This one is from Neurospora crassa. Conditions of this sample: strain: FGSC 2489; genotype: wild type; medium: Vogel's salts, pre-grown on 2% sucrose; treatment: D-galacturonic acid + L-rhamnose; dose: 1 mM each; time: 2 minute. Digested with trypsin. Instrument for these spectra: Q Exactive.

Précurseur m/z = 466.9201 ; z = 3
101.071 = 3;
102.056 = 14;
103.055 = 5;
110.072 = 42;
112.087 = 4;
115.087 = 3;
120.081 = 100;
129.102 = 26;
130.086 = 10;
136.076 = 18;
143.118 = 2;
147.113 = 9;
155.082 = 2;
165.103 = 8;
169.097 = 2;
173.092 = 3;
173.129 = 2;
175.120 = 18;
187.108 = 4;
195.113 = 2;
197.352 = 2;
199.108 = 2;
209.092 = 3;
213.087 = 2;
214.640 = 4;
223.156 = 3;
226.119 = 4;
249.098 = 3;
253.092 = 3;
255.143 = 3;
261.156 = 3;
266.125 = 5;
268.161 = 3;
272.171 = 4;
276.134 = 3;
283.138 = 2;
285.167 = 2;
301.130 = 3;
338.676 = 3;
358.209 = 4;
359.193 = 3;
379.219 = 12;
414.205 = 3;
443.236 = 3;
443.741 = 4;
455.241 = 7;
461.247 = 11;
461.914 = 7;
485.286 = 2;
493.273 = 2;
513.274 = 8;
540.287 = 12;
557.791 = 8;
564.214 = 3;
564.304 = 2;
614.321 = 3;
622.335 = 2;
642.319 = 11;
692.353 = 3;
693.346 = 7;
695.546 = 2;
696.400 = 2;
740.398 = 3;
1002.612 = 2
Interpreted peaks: y1 at 175.12 | y2 at 272.17 | y3++ at 214.64 | y6++ at 379.22 | y7++ at 443.74 | y8++ at 493.27 | y9++ at 557.79 | b2 at 285.17 | b3 at 414.21 | b4 at 513.27 | b5 at 642.32 | y2-NH3 at 255.14 | y4-NH3 at 540.29 | y6-NH3 at 740.40 | a1 at 101.07 | a4 at 485.29 | a5 at 614.32 | p-NH3+++ at 461.25 | imm. E at 102.06 | imm. R-NH3 at 112.09
Peptide call: QREVETVERPR
Match confidence: very strong
Chemical formula: C57H99N21O20; Theoretical neutral mass: 1397.7375 Da; Explained intensity: 28%; Protein: DUF8035 domain-containing protein (NCU00627, Q7SI25); Protein's organism: Neurospora crassa; Precursor neutral mass: 1397.738 Da